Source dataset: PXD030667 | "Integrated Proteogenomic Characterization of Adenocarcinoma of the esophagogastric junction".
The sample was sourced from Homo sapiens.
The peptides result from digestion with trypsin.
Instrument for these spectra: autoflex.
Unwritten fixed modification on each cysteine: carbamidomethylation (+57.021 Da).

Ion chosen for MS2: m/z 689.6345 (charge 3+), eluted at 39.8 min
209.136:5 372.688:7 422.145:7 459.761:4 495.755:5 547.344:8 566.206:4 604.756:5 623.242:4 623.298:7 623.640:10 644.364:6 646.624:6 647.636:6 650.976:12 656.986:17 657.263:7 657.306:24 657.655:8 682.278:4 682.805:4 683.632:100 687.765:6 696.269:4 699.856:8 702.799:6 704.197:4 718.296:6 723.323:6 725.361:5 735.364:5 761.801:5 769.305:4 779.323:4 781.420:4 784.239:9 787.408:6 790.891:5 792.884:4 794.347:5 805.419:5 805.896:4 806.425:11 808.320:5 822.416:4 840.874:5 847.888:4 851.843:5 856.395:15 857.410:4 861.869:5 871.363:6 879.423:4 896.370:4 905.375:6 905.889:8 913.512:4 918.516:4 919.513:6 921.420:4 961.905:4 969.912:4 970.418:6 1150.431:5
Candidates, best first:
1. EKEDS[Phospho]DEVHLEELSLSK - almost certain, 99%
Modified residues: phosphorylation on S5; Chemical formula: C83H136N21O38P; Bond coverage: 8 of 16; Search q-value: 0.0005; From protein: Lymphocyte-specific protein 1 (LSP1, P33241); Position in protein: 126-142; Precursor neutral mass: 2065.882 Da; Peptide ends: one end was not made by the enzyme
Fragment ions:
459.761 y8^2
547.344 y5
566.206 b9-H2O^2
623.242 b10-NH3^2
646.624 y16^3
656.986 precursor-H3PO4^3
683.632 precursor-H2O^3
687.765 b11-NH3^2
696.269 b11^2
699.856 y12^2
784.239 b6
787.408 y7-H2O
805.419 y7
808.320 b13-H2O^2
840.874 y14^2
851.843 b14-H2O^2
856.395 y15-H3PO4^2
918.516 y8